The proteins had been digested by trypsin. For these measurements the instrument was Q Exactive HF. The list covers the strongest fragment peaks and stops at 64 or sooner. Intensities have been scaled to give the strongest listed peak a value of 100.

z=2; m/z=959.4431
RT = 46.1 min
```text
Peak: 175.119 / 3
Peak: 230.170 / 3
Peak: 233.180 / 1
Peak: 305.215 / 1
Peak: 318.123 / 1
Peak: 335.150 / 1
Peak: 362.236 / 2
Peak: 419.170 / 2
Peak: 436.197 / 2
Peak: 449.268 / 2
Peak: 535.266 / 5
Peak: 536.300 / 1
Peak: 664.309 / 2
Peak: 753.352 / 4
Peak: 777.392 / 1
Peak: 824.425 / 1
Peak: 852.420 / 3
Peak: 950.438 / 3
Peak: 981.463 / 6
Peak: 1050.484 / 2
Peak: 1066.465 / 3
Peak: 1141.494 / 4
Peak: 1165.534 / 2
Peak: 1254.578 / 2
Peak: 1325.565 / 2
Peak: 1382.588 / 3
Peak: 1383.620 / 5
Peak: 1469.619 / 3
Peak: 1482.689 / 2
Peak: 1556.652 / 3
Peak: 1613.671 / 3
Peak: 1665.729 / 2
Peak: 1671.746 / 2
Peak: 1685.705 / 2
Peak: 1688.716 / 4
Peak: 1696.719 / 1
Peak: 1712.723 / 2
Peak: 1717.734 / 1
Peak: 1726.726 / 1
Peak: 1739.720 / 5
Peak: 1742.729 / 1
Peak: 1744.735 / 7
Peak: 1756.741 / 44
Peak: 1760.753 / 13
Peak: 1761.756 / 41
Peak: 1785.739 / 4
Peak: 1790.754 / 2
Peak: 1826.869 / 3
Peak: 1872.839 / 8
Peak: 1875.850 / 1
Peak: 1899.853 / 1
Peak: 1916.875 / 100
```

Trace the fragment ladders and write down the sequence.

Precursor record: m/z 959.4431 | charge 2+ | neutral mass 1916.872 Da.

y series, read from the C-terminus, beginning at water plus a proton (19.018):
y1 175.119: +156.101 = R
y2 335.150: +160.031 = C(+57.02)
y3 436.197: +101.047 = T
y4 535.266: +99.069 = V
y5 664.309: +129.043 = E
y6 777.392: +113.083 = L/I
y8 1066.465: +289.073 = a mass that would fit C(+57.02) + E
y9 1165.534: +99.069 = V
y10 1325.565: +160.031 = C(+57.02)
y11 1382.588: +57.023 = G
y12 1469.619: +87.031 = S
y13 1556.652: +87.033 = S
Intact peptide (MH+) less the final y ion: 361.23 = G with the terminal +304.21

b ladder, read from the N-terminal end, beginning with a proton (1.007):
b1 362.236: +361.229 = G with the terminal +304.21
b2 449.268: +87.032 = S
b3 536.300: +87.032 = S
b5 753.352: +217.052 = a mass that would fit C(+57.02) + G
b6 852.420: +99.068 = V
b7 981.463: +129.043 = E
b8 1141.494: +160.031 = C(+57.02)
b9 1254.578: +113.084 = L/I
b10 1383.620: +129.042 = E
b11 1482.689: +99.069 = V
From the last b ion to the whole peptide (MH+, less water): 417.18 = unidentified residues

The match is [TMTpro]-GSSGC[Carbamidomethyl]VEC[Carbamidomethyl]LEVTC[Carbamidomethyl]R (calculated mass 1916.872 Da). Note that the steps do not separate L from I.

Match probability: 0.99
Matched peaks:
mz,ion
175.119,y1
335.150,y2
436.197,y3
535.266,y4
664.309,y5
777.392,y6
1066.465,y8
1165.534,y9
1325.565,y10
1382.588,y11
1469.619,y12
1556.652,y13
362.236,b1
449.268,b2
536.300,b3
753.352,b5
852.420,b6
981.463,b7
1141.494,b8
1254.578,b9
1383.620,b10
1482.689,b11
318.123,y2-NH3
419.170,y3-NH3
824.425,a6
950.438,parent-H2O++
305.215,cleaved tag